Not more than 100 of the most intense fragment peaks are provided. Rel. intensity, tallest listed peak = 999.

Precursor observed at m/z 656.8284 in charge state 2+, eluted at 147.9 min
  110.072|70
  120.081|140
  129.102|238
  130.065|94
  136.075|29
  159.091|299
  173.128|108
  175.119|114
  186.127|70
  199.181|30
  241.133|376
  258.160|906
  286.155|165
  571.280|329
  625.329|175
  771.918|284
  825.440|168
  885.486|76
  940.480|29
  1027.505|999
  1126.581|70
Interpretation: WVSDSLSTYVR
Posterior probability: 99%
Mods: none
Chemical formula: C59H89N15O19
Monoisotopic mass: 1311.6459 Da
Residues whose order the peaks leave open: S5-L6, S7-V10
Assignments: 136.075 (Imm-Y) | 159.091 (Imm-W) | 175.119 (y1) | 258.160 (a2) | 286.155 (b2) | 625.329 (y5) | 825.440 (y7) | 940.480 (y8) | 1027.505 (y9) | 1126.581 (y10)

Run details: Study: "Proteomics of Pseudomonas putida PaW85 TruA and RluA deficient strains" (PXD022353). The biological material was derived from Pseudomonas putida KT2440. Sample details: strain: PaW85 (KT2440 isogenic); material: whole cells; genotype: truA deletion; medium: M9 glucose + casamino acids; time: mid-log phase. Digestion of the proteins employed trypsin. The peptides were measured on LTQ Orbitrap XL.